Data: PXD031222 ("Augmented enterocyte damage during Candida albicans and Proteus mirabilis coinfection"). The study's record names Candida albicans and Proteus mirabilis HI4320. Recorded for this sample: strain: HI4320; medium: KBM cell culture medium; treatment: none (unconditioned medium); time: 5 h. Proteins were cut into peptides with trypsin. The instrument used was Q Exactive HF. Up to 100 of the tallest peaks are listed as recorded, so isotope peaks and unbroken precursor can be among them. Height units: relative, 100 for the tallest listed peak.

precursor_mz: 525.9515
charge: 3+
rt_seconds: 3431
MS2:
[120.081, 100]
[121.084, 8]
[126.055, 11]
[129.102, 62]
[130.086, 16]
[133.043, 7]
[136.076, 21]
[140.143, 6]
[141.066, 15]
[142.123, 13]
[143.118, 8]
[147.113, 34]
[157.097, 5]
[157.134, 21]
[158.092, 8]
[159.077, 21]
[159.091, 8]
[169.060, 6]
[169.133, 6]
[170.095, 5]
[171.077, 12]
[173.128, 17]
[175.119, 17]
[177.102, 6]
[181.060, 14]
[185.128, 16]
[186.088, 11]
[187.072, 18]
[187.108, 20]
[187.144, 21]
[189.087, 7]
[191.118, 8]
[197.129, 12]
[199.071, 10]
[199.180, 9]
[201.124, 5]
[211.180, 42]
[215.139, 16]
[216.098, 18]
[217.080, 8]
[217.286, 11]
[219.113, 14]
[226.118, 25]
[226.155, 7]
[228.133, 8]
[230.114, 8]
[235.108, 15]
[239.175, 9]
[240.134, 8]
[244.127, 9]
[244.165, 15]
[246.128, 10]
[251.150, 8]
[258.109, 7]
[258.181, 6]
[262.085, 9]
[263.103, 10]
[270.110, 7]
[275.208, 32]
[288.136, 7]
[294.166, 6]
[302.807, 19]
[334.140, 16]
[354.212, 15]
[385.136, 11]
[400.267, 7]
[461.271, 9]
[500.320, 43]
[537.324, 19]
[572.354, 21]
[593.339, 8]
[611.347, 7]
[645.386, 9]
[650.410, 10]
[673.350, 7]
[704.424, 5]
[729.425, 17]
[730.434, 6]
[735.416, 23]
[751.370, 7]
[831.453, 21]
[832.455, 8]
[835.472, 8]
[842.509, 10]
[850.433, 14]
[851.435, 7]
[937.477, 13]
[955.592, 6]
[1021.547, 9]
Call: ESADFALLTQPQKK (near certain)
Elemental formula: C70H114N18O23; Theoretical neutral mass: 1574.8304 Da; Matched intensity: 34%; Bond coverage: 7 of 13; From protein: oligopeptidase A (prlC, B4F015); Species: Proteus mirabilis; Neutral mass: 1574.833 Da
Fragment annotation:
F immonium	120.081
F immonium M+1	121.084
y1-H2O	129.102
y1-NH3	130.086
y1	147.113
a2	189.087
b2-H2O	199.071
b2	217.080
y2-NH3	258.181
b3-H2O	270.110
y2	275.208
internal ADF	334.140
internal PQK	354.212
b4-H2O	385.136
y4	500.320
y5-NH3	611.347
y6	729.425
y6 M+1	730.434
y7	842.509
y8	955.592